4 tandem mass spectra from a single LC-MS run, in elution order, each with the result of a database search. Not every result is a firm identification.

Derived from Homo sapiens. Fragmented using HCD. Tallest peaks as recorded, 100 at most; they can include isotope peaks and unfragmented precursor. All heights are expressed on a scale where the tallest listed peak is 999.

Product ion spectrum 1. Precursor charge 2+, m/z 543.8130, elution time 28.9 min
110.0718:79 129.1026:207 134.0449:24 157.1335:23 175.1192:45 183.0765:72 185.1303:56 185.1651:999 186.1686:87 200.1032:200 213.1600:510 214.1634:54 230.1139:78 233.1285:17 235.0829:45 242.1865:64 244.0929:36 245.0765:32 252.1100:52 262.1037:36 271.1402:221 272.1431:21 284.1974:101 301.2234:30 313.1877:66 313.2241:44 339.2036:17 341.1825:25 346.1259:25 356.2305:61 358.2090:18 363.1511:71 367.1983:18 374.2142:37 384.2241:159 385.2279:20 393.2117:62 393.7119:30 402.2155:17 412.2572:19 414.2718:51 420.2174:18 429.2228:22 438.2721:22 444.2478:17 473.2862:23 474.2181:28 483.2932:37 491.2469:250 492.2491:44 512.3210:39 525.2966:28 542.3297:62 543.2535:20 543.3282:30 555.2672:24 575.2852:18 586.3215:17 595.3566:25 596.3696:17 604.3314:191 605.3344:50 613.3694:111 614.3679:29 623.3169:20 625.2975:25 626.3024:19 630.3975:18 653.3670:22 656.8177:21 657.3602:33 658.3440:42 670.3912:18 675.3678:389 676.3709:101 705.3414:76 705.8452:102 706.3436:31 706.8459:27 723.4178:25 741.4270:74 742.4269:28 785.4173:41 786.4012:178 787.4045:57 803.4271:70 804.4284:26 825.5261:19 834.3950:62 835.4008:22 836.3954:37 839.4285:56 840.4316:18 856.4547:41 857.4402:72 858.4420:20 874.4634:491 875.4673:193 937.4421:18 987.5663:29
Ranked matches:
* VIAQALKTQD (very high)
Formula: C47H83N13O16
Precursor mass error: +3.1 ppm
Matched intensity: 74%
Bonds covered: 8 of 9
Neutral mass: 1085.611 Da
What each peak is:
134.0449: y1
262.1037: y2
363.1511: y3
491.2469: y4
604.3314: y5
675.3678: y6
803.4271: y7
402.2155: y7 2+
874.4634: y8
213.1600: b2
284.1974: b3
412.2572: b4
483.2932: b5
825.5261: b8
244.0929: y2-H2O
245.0765: y2-NH3
346.1259: y3-NH3
474.2181: y4-NH3
586.3215: y5-H2O
657.3602: y6-H2O
658.3440: y6-NH3
785.4173: y7-H2O
786.4012: y7-NH3
393.2117: y7-H2O 2+
856.4547: y8-H2O
857.4402: y8-NH3
429.2228: y8-NH3 2+
185.1651: a2
157.1335: int. IA-CO
185.1303: int. IA
200.1032: int. AQ
230.1139: int. TQ
242.1865: int. LK
271.1402: int. AQA
313.1877: int. IAQ
313.2241: int. ALK
358.2090: int. KTQ
384.2241: int. IAQA
414.2718: int. ALKT
186.1686: a2 13C
214.1634: b2 13C
272.1431: int. AQA 13C
385.2279: int. IAQA 13C
393.7119: y7-H2O 2+ 13C
492.2491: y4 13C
605.3344: y5 13C
676.3709: y6 13C
787.4045: y7-NH3 13C
804.4284: y7 13C
858.4420: y8-NH3 13C
875.4673: y8 13C

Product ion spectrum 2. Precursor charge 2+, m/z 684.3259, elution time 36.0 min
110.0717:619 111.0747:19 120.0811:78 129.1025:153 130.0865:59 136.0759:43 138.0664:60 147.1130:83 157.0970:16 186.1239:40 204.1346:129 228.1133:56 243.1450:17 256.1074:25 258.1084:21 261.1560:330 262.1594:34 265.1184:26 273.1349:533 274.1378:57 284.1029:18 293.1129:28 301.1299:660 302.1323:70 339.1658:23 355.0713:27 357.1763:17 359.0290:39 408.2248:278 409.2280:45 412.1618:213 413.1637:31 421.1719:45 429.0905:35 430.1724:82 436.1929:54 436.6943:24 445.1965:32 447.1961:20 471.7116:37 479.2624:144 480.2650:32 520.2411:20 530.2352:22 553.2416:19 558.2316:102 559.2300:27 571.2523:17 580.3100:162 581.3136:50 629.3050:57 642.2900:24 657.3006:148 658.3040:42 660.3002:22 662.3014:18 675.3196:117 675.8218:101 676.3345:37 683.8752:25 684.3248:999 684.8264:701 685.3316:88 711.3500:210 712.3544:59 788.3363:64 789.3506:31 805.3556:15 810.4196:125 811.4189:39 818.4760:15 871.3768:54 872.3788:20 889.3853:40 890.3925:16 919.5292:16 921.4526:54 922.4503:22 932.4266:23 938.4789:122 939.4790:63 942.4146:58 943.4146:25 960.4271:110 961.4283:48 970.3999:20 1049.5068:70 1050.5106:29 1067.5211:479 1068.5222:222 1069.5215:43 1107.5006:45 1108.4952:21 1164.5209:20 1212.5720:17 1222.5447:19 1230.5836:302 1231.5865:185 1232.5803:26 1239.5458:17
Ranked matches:
* HYEQVMTAFGGK (very high)
Formula: C61H90N16O18S
Precursor mass error: +2.4 ppm
Matched intensity: 94%
Bonds covered: 11 of 11
Neutral mass: 1366.637 Da
What each peak is:
147.1130: y1
204.1346: y2
261.1560: y3
408.2248: y4
479.2624: y5
580.3100: y6
711.3500: y7
810.4196: y8
938.4789: y9
1067.5211: y10
1230.5836: y11
301.1299: b2
430.1724: b3
558.2316: b4
657.3006: b5
788.3363: b6
889.3853: b7
445.1965: b7 2+
960.4271: b8
1107.5006: b9
1164.5209: b10
129.1025: y1-H2O
130.0865: y1-NH3
186.1239: y2-H2O
243.1450: y3-H2O
921.4526: y9-NH3
1049.5068: y10-H2O
1212.5720: y11-H2O
412.1618: b3-H2O
871.3768: b7-H2O
436.1929: b7-H2O 2+
942.4146: b8-H2O
471.7116: b8-H2O 2+
273.1349: a2
530.2352: a4
629.3050: a5
932.4266: a8
675.3196: precursor-H2O 2+
684.3248: precursor 2+
258.1084: int. EQ
265.1184: int. YE-CO
293.1129: int. YE
339.1658: int. EQV-H2O
357.1763: int. EQV
421.1719: int. YEQ
520.2411: int. YEQV
110.0717: immonium H
120.0811: immonium F
136.0759: immonium Y
111.0747: immonium H 13C
262.1594: y3 13C
274.1378: a2 13C
302.1323: b2 13C
409.2280: y4 13C
413.1637: b3-H2O 13C
436.6943: b7-H2O 2+ 13C
480.2650: y5 13C
559.2300: b4 13C
581.3136: y6 13C
658.3040: b5 13C
675.8218: precursor-H2O 2+ 13C
684.8264: precursor 2+ 13C
685.3316: precursor 2+ 13C2
712.3544: y7 13C
811.4189: y8 13C
872.3788: b7-H2O 13C
890.3925: b7 13C
922.4503: y9-NH3 13C
939.4790: y9 13C
943.4146: b8-H2O 13C
961.4283: b8 13C
1050.5106: y10-H2O 13C
1068.5222: y10 13C
1069.5215: y10 13C2
1108.4952: b9 13C
1231.5865: y11 13C
1232.5803: y11 13C2

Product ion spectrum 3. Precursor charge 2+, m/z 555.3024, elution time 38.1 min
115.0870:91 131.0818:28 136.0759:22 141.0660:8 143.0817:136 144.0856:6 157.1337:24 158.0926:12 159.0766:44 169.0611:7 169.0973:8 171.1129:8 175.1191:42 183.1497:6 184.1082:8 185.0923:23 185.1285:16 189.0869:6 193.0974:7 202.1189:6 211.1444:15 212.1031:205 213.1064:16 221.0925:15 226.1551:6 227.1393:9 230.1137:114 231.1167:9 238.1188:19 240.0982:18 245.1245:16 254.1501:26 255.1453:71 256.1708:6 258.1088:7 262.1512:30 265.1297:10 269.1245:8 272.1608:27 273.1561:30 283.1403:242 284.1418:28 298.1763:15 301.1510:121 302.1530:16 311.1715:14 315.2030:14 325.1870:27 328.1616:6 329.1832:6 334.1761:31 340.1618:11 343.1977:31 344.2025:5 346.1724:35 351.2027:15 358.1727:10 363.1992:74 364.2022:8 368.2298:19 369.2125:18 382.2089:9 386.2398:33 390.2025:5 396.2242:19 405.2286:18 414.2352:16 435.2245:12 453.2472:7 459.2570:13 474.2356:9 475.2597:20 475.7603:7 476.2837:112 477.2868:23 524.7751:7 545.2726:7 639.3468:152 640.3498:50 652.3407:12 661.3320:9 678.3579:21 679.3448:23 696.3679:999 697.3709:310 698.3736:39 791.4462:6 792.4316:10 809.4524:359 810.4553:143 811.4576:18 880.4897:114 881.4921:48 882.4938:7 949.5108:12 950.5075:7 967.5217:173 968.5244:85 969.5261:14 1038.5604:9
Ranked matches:
* AASAIGYLTSR (very high)
Formula: C48H80N14O16
Precursor mass error: +2.3 ppm
Matched intensity: 92%
Bonds covered: 10 of 10
Neutral mass: 1108.590 Da
What each peak is:
175.1191: y1
262.1512: y2
363.1992: y3
476.2837: y4
639.3468: y5
696.3679: y6
809.4524: y7
405.2286: y7 2+
880.4897: y8
967.5217: y9
1038.5604: y10
143.0817: b2
230.1137: b3
301.1510: b4
414.2352: b5
158.0926: y1-NH3
245.1245: y2-NH3
346.1724: y3-NH3
459.2570: y4-NH3
311.1715: y5-H2O 2+
678.3579: y6-H2O
679.3448: y6-NH3
791.4462: y7-H2O
792.4316: y7-NH3
949.5108: y9-H2O
475.2597: y9-H2O 2+
212.1031: b3-H2O
283.1403: b4-H2O
396.2242: b5-H2O
453.2472: b6-H2O
115.0870: a2
202.1189: a3
273.1561: a4
386.2398: a5
131.0818: int. AS-CO
141.0660: int. AS-H2O
157.1337: int. AI-CO
159.0766: int. AS
171.1129: int. IG
185.1285: int. AI
189.0869: int. TS
193.0974: int. GY-CO
221.0925: int. GY
254.1501: int. SAI-H2O
272.1608: int. SAI
329.1832: int. SAIG
334.1761: int. IGY
343.1977: int. ASAI
435.2245: int. GYLT
136.0759: immonium Y
144.0856: b2 13C
213.1064: b3-H2O 13C
231.1167: b3 13C
284.1418: b4-H2O 13C
302.1530: b4 13C
344.2025: int. ASAI 13C
364.2022: y3 13C
475.7603: y9-H2O 2+ 13C
477.2868: y4 13C
640.3498: y5 13C
697.3709: y6 13C
698.3736: y6 13C2
810.4553: y7 13C
811.4576: y7 13C2
881.4921: y8 13C
882.4938: y8 13C2
950.5075: y9-H2O 13C
968.5244: y9 13C
969.5261: y9 13C2

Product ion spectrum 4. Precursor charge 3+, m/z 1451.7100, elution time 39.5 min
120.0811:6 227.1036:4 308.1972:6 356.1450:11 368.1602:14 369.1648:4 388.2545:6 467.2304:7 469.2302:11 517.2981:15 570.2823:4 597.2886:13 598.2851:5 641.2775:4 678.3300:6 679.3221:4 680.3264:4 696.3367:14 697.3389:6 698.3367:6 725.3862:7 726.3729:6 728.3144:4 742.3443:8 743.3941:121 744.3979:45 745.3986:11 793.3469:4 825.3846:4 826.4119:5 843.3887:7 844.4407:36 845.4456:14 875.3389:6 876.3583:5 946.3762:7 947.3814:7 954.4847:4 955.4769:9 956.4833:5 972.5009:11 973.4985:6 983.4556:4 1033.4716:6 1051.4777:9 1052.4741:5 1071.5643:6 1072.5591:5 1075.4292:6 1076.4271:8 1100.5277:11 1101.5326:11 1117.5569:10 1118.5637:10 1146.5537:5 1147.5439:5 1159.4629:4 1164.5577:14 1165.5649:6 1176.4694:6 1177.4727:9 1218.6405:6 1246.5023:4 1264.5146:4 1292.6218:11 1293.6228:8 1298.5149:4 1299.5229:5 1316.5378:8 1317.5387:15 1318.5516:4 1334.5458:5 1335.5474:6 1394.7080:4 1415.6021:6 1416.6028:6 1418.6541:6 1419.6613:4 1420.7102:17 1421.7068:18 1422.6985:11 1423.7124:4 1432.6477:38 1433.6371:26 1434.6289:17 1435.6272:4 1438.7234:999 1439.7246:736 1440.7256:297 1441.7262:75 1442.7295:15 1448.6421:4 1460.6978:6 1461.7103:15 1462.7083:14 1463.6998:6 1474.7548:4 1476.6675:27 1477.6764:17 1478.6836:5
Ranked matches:
* DATAVVPPMC(+57.02)LLPNSHYEQVMTAFGGKGYFVQTPEELQK (low)
Neutral mass: 4352.108 Da
What each peak is:
388.2545: y3
517.2981: y4
743.3941: y6
844.4407: y7
972.5009: y8
1071.5643: y9
1218.6405: y10
1438.7234: y12
725.3862: y6-H2O
726.3729: y6-NH3
954.4847: y8-H2O
955.4769: y8-NH3
1420.7102: y12-H2O
1421.7068: y12-NH3
227.1036: int. PE
356.1450: int. PEE
368.1602: int. GYF
467.2304: int. GYFV
469.2302: int. PEEL
597.2886: int. PEELQ
120.0811: immonium F
369.1648: int. GYF 13C
744.3979: y6 13C
745.3986: y6 13C2
845.4456: y7 13C
956.4833: y8-NH3 13C
973.4985: y8 13C
1072.5591: y9 13C
1422.6985: y12-NH3 13C
1423.7124: y12-NH3 13C2
1439.7246: y12 13C
1440.7256: y12 13C2
1441.7262: y12 13C3